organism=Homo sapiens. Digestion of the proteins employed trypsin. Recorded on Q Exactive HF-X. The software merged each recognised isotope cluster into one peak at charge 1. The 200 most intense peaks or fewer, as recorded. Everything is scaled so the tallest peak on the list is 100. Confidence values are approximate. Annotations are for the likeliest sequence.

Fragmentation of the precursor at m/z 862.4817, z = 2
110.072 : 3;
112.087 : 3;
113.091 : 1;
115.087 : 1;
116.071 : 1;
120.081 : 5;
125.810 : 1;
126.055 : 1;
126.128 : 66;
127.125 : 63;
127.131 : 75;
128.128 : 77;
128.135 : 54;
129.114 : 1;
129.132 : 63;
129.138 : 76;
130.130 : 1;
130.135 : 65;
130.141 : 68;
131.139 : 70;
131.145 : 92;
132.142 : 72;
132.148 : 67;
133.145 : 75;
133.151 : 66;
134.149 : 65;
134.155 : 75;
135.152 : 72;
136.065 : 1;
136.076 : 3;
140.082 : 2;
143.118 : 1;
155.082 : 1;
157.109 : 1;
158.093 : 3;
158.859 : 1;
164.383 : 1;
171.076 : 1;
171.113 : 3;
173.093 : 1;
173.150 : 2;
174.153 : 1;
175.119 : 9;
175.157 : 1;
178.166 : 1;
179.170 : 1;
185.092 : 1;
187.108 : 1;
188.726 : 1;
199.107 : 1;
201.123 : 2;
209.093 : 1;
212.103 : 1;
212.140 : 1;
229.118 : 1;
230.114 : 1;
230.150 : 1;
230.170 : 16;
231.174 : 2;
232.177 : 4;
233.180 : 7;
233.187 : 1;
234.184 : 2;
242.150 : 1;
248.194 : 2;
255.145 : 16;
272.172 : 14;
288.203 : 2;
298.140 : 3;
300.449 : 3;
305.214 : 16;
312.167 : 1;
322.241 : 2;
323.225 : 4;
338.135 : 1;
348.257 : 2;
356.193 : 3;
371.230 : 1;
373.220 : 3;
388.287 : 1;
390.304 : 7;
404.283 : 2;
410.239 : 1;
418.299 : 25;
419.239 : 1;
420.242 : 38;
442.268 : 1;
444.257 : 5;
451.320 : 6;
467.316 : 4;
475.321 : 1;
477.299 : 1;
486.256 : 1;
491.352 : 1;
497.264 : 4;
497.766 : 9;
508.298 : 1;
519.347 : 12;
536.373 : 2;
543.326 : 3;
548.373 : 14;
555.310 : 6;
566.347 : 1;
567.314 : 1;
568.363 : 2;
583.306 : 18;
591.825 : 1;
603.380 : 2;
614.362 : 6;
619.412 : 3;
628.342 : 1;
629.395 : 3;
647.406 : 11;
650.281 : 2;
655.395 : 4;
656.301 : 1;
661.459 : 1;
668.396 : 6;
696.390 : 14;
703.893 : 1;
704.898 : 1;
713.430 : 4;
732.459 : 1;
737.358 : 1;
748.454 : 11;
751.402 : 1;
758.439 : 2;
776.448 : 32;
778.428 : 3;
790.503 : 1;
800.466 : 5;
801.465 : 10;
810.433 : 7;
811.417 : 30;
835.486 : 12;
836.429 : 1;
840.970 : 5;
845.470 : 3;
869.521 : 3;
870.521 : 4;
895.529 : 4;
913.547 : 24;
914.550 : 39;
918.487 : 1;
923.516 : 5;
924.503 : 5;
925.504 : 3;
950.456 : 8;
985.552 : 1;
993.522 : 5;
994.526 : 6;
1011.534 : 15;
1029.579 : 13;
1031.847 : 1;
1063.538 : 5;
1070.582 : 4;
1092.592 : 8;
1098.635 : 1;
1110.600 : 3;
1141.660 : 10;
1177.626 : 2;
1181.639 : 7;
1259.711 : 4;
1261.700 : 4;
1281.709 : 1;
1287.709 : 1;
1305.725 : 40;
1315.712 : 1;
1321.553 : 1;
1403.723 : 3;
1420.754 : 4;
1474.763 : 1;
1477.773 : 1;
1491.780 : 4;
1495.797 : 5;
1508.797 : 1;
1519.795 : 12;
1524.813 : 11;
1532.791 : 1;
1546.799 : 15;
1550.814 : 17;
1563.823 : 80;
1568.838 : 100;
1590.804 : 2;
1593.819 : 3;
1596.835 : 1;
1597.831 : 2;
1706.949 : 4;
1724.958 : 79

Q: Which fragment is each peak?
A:
  175.119 y1
  272.172 y2
  373.220 y3
  444.257 y4
  543.326 y5
  614.362 y6
  713.430 y7
  800.466 y8
  913.547 y9
  1141.660 y11
  420.242 b1
  583.306 b2
  696.390 b3
  811.417 b4
  924.503 b5
  1011.534 b6
  1110.600 b7
  1181.639 b8
  157.109 y1-H2O
  158.093 y1-NH3
  255.145 y2-NH3
  356.193 y3-NH3
  895.529 y9-H2O
  993.522 b6-H2O
  1092.592 b7-H2O
  555.310 a2
  668.396 a3
  242.150 int(AVA)
  371.230 int(ISVA)
  112.087 Imm-R-NH3
  129.114 Imm-R
  136.076 Imm-Y
  305.214 tag ion
  126.128 reporter ion
  127.125 reporter ion
  127.131 reporter ion
  128.128 reporter ion
  128.135 reporter ion
  129.132 reporter ion
  129.138 reporter ion
  130.130 reporter ion
  130.135 reporter ion
  130.141 reporter ion
  131.139 reporter ion
  131.145 reporter ion
  132.142 reporter ion
  132.148 reporter ion
  133.145 reporter ion
  133.151 reporter ion
  134.149 reporter ion
  134.155 reporter ion
  135.152 reporter ion
  113.091 Imm-R-NH3 isotope
  925.504 b5 isotope

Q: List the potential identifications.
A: [TMTpro]-DYIDISVAVATPR (prob. 0.99)

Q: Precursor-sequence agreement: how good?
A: That is an error of +0.7 ppm, since the calculated m/z is 862.4811.

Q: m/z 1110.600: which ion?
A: mz=1110.600; ion=b7; description=the first 7 residues (DYIDISV), charge 1+

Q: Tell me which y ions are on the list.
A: y1, y2, y3, y4, y5, y6, y7, y8, y9 and y11.

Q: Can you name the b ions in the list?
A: b1, b2, b3, b4, b5, b6, b7 and b8.